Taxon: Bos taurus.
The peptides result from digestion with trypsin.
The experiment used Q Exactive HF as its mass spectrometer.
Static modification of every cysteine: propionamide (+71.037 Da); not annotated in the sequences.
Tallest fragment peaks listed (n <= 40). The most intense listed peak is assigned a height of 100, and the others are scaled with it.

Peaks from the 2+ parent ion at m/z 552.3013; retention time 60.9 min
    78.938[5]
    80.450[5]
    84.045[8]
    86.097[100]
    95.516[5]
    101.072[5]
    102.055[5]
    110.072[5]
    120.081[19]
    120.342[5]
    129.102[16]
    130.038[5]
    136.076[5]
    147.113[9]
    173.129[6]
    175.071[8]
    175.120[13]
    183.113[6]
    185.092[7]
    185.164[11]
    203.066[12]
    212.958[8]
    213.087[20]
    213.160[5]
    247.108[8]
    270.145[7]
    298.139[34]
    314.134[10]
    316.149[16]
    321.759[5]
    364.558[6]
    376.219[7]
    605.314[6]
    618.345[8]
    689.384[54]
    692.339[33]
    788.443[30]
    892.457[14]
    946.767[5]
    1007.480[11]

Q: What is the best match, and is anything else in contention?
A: DSLVAELSAAK (99%)

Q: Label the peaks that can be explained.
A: imm(L/I) 86.10 | y(7) 689.38 | b(3)-18 298.14 | b(3) 316.15 | y(1)-18 129.10 | b(2) 203.07 | LV-28 internal 185.16 | y(1) 147.11 | imm(E-18) 84.05 | y(6) 618.35 | a(2) 175.07 | y(4) 376.22 | imm(E) 102.06 | LV internal 213.16